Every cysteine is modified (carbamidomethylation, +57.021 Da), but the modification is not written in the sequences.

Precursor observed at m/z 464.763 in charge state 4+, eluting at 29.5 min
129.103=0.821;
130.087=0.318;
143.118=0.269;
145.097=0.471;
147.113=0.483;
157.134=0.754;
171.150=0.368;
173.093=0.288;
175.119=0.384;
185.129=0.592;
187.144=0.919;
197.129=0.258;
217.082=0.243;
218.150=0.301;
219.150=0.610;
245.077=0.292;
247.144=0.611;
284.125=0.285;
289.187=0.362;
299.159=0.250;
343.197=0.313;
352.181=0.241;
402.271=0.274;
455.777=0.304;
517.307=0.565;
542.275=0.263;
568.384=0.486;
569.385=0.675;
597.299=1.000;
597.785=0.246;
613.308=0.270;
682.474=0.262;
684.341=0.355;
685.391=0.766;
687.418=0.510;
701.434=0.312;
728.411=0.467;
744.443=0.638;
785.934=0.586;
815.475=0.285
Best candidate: ATLDGLRKQSTPADIAAK
Probability: 99%
Intensity explained: 32% | Backbone bonds with an ion: 8 of 17 | Measured neutral mass: 1855.023 Da | Stretches of unproven order: A1-T2, G5-T11, P12-D14
Explained peaks:
mz,ion
129.103,y(1)-H2O
130.087,y(1)-NH3
145.097,y(3)++
147.113,y(1)
173.093,b(2)
218.150,y(2)
284.125,internal PAD
289.187,y(3)
343.197,y(7)++
402.271,y(4)
685.391,y(7)
728.411,y(14)++
785.934,y(15)++

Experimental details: Origin (species): Burkholderia sp. H5.7(2011). Proteolysis was carried out with trypsin. Spectrometer: Q Exactive.